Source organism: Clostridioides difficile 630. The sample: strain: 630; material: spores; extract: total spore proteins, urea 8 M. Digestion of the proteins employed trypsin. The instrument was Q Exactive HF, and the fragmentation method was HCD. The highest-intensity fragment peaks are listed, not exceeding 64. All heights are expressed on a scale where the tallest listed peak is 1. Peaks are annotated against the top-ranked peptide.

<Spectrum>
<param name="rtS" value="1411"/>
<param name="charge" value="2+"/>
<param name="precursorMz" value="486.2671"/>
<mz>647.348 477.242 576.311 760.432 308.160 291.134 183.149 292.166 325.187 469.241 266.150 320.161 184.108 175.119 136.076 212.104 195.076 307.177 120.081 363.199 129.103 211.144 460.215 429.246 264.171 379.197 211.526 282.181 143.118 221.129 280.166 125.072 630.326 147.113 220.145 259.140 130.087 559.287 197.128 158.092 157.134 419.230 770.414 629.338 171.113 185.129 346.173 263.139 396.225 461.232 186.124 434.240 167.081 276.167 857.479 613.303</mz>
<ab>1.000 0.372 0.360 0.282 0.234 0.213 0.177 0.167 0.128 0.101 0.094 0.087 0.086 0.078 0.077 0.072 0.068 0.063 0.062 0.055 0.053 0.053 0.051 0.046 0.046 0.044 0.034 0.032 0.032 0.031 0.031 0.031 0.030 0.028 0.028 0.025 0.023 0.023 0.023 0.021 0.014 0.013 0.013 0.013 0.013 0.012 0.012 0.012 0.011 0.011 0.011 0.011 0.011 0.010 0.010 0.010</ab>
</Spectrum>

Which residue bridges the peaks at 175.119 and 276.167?
The step is 101.048; threonine (T) has residue mass 101.048 and matches it.

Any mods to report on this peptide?
Nope.

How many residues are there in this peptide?
Residues: 9.

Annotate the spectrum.
y1	175.119
y2	276.167
y3	363.199
y4	477.242
y5	576.311
y6	647.348
y7	760.432
y8	857.479
y8^2	429.246
b2	212.104
b3	325.187
b4	396.225
y1-17	158.092
y2-17	259.140
y3-17	346.173
y4-17	460.215
y5-17	559.287
y6-18	629.338
y6-17	630.326
b2-17	195.076
b3-18	307.177
b3-17	308.160
b4-17	379.197
a2	184.108
AV-28 internal	143.118
IA-28 internal	157.134
AV internal	171.113
PI-28 internal	183.149
IA internal	185.129
PI internal	211.144
PIA internal	282.181

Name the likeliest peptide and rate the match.
NPIAVNSTR
Reliability: 99%
Lower-ranked matches: none found

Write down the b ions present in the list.
b2, b3 and b4.

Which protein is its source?
Quaternary amine transport ATP-binding protein (opuCA, Q18A90), residues 258 to 266.